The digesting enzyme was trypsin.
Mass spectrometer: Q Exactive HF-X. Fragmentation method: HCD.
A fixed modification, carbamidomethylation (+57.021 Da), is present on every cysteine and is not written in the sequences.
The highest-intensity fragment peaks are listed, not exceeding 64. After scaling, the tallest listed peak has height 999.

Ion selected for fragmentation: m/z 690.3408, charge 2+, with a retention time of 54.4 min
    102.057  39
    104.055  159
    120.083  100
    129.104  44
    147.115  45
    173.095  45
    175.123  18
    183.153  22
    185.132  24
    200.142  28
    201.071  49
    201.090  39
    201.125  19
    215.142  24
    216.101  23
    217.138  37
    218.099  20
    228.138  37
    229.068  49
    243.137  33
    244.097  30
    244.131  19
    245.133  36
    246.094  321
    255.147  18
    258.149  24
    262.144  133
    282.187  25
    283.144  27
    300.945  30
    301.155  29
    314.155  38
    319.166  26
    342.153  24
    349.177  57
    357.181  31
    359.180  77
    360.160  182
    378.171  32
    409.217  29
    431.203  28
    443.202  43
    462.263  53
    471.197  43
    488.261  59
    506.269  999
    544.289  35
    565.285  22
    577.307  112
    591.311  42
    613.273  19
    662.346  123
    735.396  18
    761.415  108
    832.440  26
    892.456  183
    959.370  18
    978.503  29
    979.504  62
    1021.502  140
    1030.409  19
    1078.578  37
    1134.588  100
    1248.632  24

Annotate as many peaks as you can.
{"246.094": "b2", "892.456": "y8", "104.055": "imm M", "1021.502": "y9", "262.144": "y2", "662.346": "y6", "761.415": "y7", "1134.588": "y10", "359.180": "b3", "349.177": "y3", "462.263": "y4", "229.068": "b2-17", "147.115": "y1", "129.104": "y1-18", "471.197": "b4-17", "591.311": "y5", "102.057": "imm E", "357.181": "int. NLE", "431.203": "int. EMVA", "1248.632": "y11", "342.153": "b3-17", "218.099": "a2", "244.131": "y2-18"}

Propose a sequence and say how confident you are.
1. MNLEMVAELSDK, probability 0.99

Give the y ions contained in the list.
y1, y2, y3, y4, y5, y6, y7, y8, y9, y10 and y11.

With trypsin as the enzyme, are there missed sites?
The peptide contains none.

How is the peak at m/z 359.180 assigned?
mz=359.180; ion=b3; description=the first 3 residues (MNL), charge 1+

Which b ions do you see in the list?
b2 and b3.